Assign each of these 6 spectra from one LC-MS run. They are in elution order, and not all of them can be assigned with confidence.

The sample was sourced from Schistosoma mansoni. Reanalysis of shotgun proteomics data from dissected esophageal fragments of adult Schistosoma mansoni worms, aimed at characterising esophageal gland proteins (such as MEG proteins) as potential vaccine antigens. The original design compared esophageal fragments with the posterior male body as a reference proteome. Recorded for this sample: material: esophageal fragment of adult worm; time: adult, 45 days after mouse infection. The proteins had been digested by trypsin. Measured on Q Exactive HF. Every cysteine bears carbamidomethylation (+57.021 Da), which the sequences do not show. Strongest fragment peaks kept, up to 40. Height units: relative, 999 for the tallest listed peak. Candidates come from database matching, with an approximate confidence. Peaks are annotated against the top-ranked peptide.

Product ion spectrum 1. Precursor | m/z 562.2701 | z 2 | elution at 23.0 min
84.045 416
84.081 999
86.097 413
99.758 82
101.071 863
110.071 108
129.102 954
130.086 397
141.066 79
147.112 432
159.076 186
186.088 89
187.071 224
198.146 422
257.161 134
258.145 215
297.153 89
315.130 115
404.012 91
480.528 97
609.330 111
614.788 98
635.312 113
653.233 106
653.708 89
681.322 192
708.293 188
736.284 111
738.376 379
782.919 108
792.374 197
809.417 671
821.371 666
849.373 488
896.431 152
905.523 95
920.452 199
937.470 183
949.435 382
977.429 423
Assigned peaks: 147.112 y1 | 738.376 y6 | 809.417 y7 | 937.470 y8 | 187.071 b2 | 315.130 b3 | 736.284 b7 | 849.373 b8 | 977.429 b9 | 129.102 y1-18 | 130.086 y1-17 | 257.161 y2-18 | 258.145 y2-17 | 920.452 y8-17 | 159.076 a2 | 708.293 a7 | 821.371 a8 | 949.435 a9 | 84.045 immonium Q-17 | 84.081 immonium K-17 | 86.097 immonium L/I | 101.071 immonium Q
Best match: ADQAEQALQK with a sodium ion in place of a proton (+21.982 Da); the site is not settled (90%)
Neutral mass: 1122.526 Da

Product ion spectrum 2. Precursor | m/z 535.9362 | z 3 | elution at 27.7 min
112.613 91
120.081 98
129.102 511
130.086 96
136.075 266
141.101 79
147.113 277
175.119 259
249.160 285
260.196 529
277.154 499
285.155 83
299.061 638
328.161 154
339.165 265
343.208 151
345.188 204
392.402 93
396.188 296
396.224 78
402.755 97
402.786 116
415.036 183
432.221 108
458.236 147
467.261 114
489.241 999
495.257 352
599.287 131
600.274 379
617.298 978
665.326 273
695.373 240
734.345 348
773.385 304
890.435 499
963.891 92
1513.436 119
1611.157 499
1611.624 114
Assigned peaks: 175.119 y1 | 345.188 y3 | 432.221 y4 | 489.241 y5 | 617.298 y6 | 773.385 y8 | 495.257 b6 | 665.326 b8 | 890.435 b11 | 328.161 y3-17 | 599.287 y6-18 | 600.274 y6-17 | 129.102 a2 | 467.261 a6 | 285.155 internal-GVQ | 339.165 internal-PP(+15.99)GA | 396.188 internal-P(+15.99)GPAG
Best match: VGPP(+15.99)GAP(+15.99)GPAGVQGSP(+15.99)GR (70%)
Neutral mass: 1604.787 Da

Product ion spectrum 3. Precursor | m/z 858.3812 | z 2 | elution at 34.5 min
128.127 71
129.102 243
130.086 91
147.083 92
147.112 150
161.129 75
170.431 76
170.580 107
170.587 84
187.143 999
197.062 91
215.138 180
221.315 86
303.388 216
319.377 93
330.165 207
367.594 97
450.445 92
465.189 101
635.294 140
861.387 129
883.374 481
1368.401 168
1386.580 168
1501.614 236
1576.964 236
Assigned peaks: 147.112 y1 | 635.294 y6 | 883.374 y8 | 1386.580 y13 | 1501.614 y14 | 215.138 b2 | 330.165 b3 | 129.102 y1-18 | 130.086 y1-17 | 187.143 a2
Best match: TLDSDSTLPEGTSQDK with a sodium ion in place of a proton (+21.982 Da); the site is not settled (40%)
Neutral mass: 1714.748 Da

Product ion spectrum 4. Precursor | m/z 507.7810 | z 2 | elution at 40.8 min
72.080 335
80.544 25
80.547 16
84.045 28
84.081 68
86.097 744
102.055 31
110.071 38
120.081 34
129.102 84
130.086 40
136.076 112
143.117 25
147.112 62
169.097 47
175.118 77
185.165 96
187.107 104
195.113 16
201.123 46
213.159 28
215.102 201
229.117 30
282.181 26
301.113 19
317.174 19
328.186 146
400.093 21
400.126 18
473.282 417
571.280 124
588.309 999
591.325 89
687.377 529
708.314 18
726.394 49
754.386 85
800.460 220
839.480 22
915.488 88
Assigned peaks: 175.118 y1 | 473.282 y4 | 588.309 y5 | 687.377 y6 | 800.460 y7 | 915.488 y8 | 215.102 b2 | 328.186 b3 | 571.280 y5-17 | 187.107 a2 | 185.165 internal-LV-28 | 201.123 internal-DL-28 | 213.159 internal-LV | 229.117 internal-DL | 301.113 internal-N(+0.98)GQ | 72.080 immonium V | 84.045 immonium Q-17 | 86.097 immonium L/I
Best match: VDLVN(+0.98)GQIR (99%)
Theoretical neutral mass: 1013.5506 Da | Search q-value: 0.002 | Neutral mass: 1013.547 Da | Residues the ladder does not order: G6-I8

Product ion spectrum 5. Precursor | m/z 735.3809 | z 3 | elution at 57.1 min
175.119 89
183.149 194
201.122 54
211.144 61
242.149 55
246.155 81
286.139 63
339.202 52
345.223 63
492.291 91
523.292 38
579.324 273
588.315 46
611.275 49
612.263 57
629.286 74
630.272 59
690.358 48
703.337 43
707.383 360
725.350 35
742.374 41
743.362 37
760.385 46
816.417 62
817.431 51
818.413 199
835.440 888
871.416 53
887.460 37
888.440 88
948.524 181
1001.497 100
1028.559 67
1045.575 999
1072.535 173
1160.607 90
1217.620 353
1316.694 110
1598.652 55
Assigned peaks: 175.119 y1 | 246.155 y2 | 345.223 y3 | 492.291 y4 | 579.324 y5 | 707.383 y6 | 835.440 y7 | 948.524 y8 | 1045.575 y9 | 523.292 y9(2+) | 1160.607 y10 | 1217.620 y11 | 1316.694 y12 | 201.122 b2 | 760.385 b8 | 888.440 b9 | 690.358 y6-17 | 817.431 y7-18 | 818.413 y7-17 | 1028.559 y9-17 | 629.286 b7-18 | 630.272 b7-17 | 742.374 b8-18 | 743.362 b8-17 | 871.416 b9-17 | 183.149 internal-PI-28 | 211.144 internal-PI | 242.149 internal-LQ | 339.202 internal-PIQ
Best match: ISNTSGSLQVGDPIQQSFVAR (99%)
Theoretical neutral mass: 2203.1233 Da | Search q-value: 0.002 | Protein: ATP synthase-coupling factor 6, mitochondrial (A0A3Q0KUT8) | Species: Schistosoma mansoni | Neutral mass: 2203.121 Da | Residues the ladder does not order: I1-S2, N3-L8

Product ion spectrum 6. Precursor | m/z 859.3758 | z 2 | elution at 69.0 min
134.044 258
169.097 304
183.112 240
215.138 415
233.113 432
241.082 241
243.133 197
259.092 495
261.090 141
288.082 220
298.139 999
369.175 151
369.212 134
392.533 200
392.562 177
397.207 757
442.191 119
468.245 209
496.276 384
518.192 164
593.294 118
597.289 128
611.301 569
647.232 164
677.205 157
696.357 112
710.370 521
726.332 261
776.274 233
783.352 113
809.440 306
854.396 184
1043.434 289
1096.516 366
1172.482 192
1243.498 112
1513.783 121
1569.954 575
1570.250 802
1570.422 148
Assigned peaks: 134.044 y1 | 233.113 y2 | 397.207 b4 | 468.245 b5 | 611.301 b6 | 710.370 b7 | 809.440 b8 | 1096.516 b11 | 776.274 y7-18 | 593.294 b6-18 | 369.212 a4 | 288.082 internal-DDG
Best match: EVAPAE(+14.02)VVDDGMEEVD (75%); alternatively E(+14.02)VAPAEVVDDGMEEVD (10%)
Localization is not certain.
Neutral mass: 1716.737 Da